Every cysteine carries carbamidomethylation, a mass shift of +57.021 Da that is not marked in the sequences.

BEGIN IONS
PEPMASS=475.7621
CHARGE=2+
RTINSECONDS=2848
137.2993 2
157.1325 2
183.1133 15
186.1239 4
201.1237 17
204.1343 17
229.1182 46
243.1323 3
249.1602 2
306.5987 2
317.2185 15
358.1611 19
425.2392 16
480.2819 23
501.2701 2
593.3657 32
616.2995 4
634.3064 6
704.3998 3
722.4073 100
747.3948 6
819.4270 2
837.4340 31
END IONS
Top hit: LDELYIGK
Probability correct: 99%
Lower-ranked matches: none found
Modifications: none | Matched intensity: 89% | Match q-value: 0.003 | Protein: Plasmepsin X (PMX, Q8IAS0) | Observed mass: 949.510 Da
Ions assigned: y2 (204.1343) | y3 (317.2185) | y4 (480.2819) | y5 (593.3657) | y6 (722.4073) | y7 (837.4340) | b2 (229.1182) | b3 (358.1611) | b5 (634.3064) | b6 (747.3948) | y2-H2O (186.1239) | y6-H2O (704.3998) | y7-H2O (819.4270) | b5-H2O (616.2995) | a2 (201.1237) | internal EL (243.1323)

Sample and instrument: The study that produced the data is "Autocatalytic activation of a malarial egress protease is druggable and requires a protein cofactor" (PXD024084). Organism of origin: Plasmodium falciparum 3D7. Schizont lysates were immunoprecipitated with anti-HA magnetic beads, separated by SDS-PAGE, and Coomassie bands were excised and digested in-gel with trypsin. Nano-LC on a C18 EasySpray column, DDA on an Orbitrap Fusion Lumos. Recorded for this sample: material: schizonts (in human erythrocytes); extract: anti-HA immunoprecipitate, SDS-PAGE gel band; fraction: gel band J. Proteins were subjected to digestion with trypsin. The measurements used Orbitrap Fusion Lumos as the mass spectrometer and CID for fragmentation.